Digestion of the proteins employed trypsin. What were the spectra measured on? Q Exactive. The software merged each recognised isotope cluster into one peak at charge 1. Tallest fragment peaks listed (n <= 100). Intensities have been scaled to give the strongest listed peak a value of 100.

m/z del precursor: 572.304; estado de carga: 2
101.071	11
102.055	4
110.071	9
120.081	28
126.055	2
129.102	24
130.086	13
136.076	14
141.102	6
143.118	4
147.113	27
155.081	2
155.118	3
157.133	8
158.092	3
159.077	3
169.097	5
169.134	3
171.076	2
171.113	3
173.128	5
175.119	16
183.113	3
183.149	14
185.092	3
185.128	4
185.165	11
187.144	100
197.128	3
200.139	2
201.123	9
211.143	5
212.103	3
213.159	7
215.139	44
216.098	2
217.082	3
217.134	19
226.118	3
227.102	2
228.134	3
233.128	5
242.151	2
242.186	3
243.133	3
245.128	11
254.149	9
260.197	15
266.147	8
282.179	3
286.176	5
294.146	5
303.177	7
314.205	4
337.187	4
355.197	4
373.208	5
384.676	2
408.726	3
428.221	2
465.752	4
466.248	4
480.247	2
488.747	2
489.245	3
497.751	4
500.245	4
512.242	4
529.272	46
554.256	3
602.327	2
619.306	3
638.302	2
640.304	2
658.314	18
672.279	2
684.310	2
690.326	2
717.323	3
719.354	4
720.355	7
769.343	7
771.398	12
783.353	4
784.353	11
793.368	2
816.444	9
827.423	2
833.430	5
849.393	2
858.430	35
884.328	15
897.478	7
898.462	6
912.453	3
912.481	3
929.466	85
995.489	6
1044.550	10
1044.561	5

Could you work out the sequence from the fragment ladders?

At charge 2+, a precursor m/z of 572.304 gives a neutral mass of 1142.593 Da.

y fragments, read from the C-terminus, starting with one water and one proton (19.018):
y1 175.119: +156.101 = R
y2 303.177: +128.058 = Q
y4 529.272: +226.095 = maybe E + P; order not shown
y5 658.314: +129.042 = E
y6 771.398: +113.084 = L/I
y7 858.430: +87.032 = S
y8 929.466: +71.036 = A
Subtracting the last y ion from MH+: 214.13 = maybe L/I + T; order not shown

b series, read from the N-terminus, beginning at a proton (1.007):
b2 215.139: +214.132 = maybe L/I + T; order not shown
b3 286.176: +71.037 = A
b4 373.208: +87.032 = S

So far the sequence reads <214.132>ASLE<226.095>QR, with masses in place of the unread parts. Mass does not tell L from I, so L stands for either.

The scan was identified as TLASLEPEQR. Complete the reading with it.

TL weighs 214.132, for the gap of 214.132.
PE weighs 226.095, for the gap of 226.095.
Whole peptide: calculated 1142.593 Da, measured 1142.593.

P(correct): 99%
Interpreted peaks: 187.14 a2, 929.47 y8, 529.27 y4, 215.14 b2, 858.43 y7, 658.31 y5, 175.12 y1, 771.40 y6, 101.07 Imm-Q, 201.12 int. SL, 157.13 int. LA-28, 303.18 y2, 173.13 int. SL-28, 286.18 b3, 373.21 b4, 102.06 Imm-E, 355.20 b4-18, 512.24 y4-17, 185.13 int. LA, 197.13 b2-18, 159.08 int. AS, 183.11 int. SL-18, 243.13 int. LE, 158.09 y1-17, 640.30 y5-18, 227.10 int. EP